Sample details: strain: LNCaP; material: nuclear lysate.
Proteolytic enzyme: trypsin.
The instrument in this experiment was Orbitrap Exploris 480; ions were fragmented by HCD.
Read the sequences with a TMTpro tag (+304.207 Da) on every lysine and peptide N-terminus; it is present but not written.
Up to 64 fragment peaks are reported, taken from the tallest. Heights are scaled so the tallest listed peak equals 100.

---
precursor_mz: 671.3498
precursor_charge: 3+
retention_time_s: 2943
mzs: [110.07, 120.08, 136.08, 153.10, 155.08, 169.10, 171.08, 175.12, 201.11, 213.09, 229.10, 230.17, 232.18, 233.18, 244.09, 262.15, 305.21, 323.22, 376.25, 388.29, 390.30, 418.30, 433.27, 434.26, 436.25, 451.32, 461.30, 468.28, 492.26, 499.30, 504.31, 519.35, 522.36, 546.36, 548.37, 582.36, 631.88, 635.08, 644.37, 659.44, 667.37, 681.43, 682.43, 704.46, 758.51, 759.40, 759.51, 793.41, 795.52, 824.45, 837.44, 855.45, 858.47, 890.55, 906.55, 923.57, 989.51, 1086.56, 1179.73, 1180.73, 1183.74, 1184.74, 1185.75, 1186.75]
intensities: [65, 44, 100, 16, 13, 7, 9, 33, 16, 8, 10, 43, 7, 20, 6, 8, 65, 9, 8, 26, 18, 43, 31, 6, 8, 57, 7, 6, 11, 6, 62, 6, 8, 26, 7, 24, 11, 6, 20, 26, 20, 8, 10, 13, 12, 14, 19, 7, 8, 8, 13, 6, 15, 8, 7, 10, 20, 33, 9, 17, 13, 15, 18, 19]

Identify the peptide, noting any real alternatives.
QAYTSAPMVDNELLR (0.99)

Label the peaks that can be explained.
136.08 [Y immonium]; 305.21 [tag ion]; 504.31 [b2]; 175.12 [y1]; 1086.56 [y9]; 433.27 [b1]; 644.37 [y5]; 989.51 [y8]; 667.37 [b3]; 858.47 [y7]; 759.40 [y6]; 837.44 [b5-H2O]; 855.45 [b5]

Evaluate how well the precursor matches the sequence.
By calculation the m/z is 671.3529, which means an error of -4.6 ppm.

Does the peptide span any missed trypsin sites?
No missed cleavages.

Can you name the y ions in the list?
y1, y5, y6, y7, y8 and y9.

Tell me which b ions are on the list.
b1, b2, b3 and b5.